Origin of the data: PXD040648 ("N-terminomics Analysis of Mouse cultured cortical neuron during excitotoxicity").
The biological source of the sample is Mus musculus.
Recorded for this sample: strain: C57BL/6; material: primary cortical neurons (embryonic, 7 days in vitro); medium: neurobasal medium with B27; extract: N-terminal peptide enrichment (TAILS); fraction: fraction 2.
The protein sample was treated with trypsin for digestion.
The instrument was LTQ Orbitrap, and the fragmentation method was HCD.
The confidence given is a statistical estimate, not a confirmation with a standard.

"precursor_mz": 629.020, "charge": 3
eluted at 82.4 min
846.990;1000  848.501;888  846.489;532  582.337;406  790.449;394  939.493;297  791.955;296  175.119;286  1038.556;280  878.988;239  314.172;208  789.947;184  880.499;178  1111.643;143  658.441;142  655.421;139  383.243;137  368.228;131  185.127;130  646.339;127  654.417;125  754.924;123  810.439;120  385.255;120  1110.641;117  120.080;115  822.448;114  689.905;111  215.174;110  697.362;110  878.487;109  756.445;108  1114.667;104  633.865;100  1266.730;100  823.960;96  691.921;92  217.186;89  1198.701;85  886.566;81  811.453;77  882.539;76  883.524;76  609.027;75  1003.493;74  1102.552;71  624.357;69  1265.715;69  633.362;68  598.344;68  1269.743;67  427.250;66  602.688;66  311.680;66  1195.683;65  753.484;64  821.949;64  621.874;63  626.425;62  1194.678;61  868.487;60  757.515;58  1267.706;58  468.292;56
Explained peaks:
175.119: y1+
385.255: y3+
646.339: y5+
1003.493: y8+
1102.552: y9+
821.949: y14++
878.487: y15++
368.228: y3-NH3+
468.292: y4-CH4SO+
582.337: y5-CH4SO+
697.362: y6-CH4SO+
939.493: y8-CH4SO+
1038.556: y9-CH4SO+
1194.678: y10-CH4SO+
1265.715: y11-CH4SO+
789.947: y14-CH4SO++
846.489: y15-CH4SO++
383.243: b7-H2O++
215.174: a2+
822.448: y14++ isotope
846.990: y15-CH4SO++ isotope
1195.683: y10-CH4SO+ isotope
Possible peptides:
  [Dimethyl]-TLAEIAK[Dimethyl]VELDNM[Oxidation]PLR (prob. 0.40)
  something else (prob. 0.60)